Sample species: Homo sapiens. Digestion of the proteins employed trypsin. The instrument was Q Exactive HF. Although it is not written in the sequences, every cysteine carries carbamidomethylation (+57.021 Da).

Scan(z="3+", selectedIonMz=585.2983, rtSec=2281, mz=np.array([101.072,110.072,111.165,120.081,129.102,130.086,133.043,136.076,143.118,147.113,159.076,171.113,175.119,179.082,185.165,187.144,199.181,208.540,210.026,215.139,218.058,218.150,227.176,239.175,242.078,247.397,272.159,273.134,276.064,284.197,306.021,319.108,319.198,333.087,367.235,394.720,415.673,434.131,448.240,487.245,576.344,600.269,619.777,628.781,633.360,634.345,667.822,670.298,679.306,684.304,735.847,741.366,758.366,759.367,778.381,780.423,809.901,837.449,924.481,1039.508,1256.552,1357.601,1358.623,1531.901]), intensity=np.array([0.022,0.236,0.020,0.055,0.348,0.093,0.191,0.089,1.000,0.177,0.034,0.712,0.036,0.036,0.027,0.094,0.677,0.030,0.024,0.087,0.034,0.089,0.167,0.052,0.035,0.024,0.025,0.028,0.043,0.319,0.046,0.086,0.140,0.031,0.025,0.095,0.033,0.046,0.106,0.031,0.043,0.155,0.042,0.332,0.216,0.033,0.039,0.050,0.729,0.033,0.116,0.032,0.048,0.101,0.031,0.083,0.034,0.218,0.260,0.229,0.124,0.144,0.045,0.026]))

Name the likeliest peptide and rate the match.
AVLITGCDSGFGKETAK (0.99)

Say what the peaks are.
immonium F (120.08) | y1-H2O (129.10) | y1-NH3 (130.09) | immonium C(cam) (133.04) | a2 (143.12) | y1 (147.11) | internal-TG (159.08) | b2 (171.11) | internal-IT-CO (187.14) | internal-LI-CO (199.18) | internal-IT (215.14) | internal-GC (218.06) | y2 (218.15) | internal-LI (227.18) | internal-ITG (272.16) | internal-CD (276.06) | b3 (284.20) | internal-TGC (319.11) | y3 (319.20) | internal-GCD (333.09) | internal-TGCD (434.13) | y4 (448.24) | y5 (576.34) | y11^2 (600.27) | y12-H2O^2 (619.78) | y12^2 (628.78) | y6 (633.36) | y13-H2O^2 (670.30) | y13^2 (679.31) | y14^2 (735.85) | y7 (780.42) | y8 (837.45) | y9 (924.48) | y10 (1039.51) | y12 (1256.55) | y13 (1357.60)

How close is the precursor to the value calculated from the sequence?
Expected m/z 585.2978; deviation +0.8 ppm.